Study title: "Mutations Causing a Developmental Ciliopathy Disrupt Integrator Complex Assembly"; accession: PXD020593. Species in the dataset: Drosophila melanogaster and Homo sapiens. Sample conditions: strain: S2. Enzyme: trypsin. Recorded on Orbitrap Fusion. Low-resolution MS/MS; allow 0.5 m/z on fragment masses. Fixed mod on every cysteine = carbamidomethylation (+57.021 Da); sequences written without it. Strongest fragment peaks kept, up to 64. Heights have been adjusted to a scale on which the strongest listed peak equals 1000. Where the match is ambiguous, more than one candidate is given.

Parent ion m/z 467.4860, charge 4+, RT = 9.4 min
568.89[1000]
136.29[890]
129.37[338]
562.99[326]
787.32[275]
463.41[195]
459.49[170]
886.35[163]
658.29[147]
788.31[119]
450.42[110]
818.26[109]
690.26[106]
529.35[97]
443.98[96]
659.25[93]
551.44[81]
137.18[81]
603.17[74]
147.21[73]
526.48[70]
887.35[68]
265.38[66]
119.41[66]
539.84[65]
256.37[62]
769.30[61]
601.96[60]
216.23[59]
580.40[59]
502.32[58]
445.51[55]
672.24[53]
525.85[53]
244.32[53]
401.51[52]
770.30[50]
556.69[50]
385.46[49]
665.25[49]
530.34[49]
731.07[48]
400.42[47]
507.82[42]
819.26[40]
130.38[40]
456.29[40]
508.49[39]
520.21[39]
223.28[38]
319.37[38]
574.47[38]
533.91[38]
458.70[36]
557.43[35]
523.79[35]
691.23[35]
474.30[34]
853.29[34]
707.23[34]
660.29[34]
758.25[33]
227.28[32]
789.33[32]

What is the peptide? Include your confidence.
YSREETSKVEEERPK
Confidence: 99%
Other contenders: none

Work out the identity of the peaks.
imm. Y at 136.29 | y7²⁺ at 443.98 | y8²⁺ at 507.82 | y4 at 529.35 | y9²⁺ at 551.44 | y14³⁺ at 568.89 | y10²⁺ at 601.96 | y5 at 658.29 | b5 at 665.25 | y6-H2O at 769.30 | y6 at 787.32 | y6+i at 788.31 | b7 at 853.29 | y7 at 886.35 | y7+i at 887.35

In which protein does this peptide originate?
Eukaryotic initiation factor 4B (eIF4B, Q7PLL3, Drosophila melanogaster), residues 261 to 275.

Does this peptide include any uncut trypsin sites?
No cut occurred after R3 and K8, so the count is 2.